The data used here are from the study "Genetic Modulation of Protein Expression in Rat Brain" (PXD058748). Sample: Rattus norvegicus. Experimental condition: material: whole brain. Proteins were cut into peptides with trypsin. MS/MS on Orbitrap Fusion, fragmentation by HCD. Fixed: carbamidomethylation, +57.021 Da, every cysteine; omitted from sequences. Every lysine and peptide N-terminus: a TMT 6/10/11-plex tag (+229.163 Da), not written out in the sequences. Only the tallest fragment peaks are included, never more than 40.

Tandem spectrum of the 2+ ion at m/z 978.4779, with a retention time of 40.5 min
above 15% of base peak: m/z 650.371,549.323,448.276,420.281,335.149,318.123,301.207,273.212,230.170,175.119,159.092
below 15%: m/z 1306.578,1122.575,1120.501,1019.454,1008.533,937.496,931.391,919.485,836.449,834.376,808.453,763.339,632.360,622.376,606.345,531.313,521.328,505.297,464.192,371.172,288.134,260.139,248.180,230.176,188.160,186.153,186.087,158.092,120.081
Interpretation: AFTTWTANAGIEECR
Match confidence: 99%
Modifications: only the fixed ones
Formula: C82[13C]4H131N22[15N]O27S
Mass error: +0.1 ppm
Intensity explained: 92%
Cleavages seen: 12 of 14
Neutral mass: 1954.941 Da
Marked peaks: 120.081 (imm F) | 158.092 (y1-NH3+) | 159.092 (imm W) | 175.119 (y1+) | 186.087 (int AN) | 230.170 (cleaved tag) | 260.139 (int TW-CO) | 273.212 (a1+) | 288.134 (int TW) | 301.207 (b1+) | 318.123 (y2-NH3+) | 335.149 (y2+) | 420.281 (a2+) | 448.276 (b2+) | 464.192 (y3+) | 521.328 (a3+) | 531.313 (b3-H2O+) | 549.323 (b3+) | 622.376 (a4+) | 632.360 (b4-H2O+) | 650.371 (b4+) | 763.339 (y6+) | 808.453 (a5+) | 834.376 (y7+) | 836.449 (b5+) | 919.485 (b6-H2O+) | 931.391 (y8-NH3+) | 937.496 (b6+) | 1008.533 (b7+) | 1019.454 (y9+) | 1120.501 (y10+) | 1122.575 (b8+) | 1306.578 (y11+)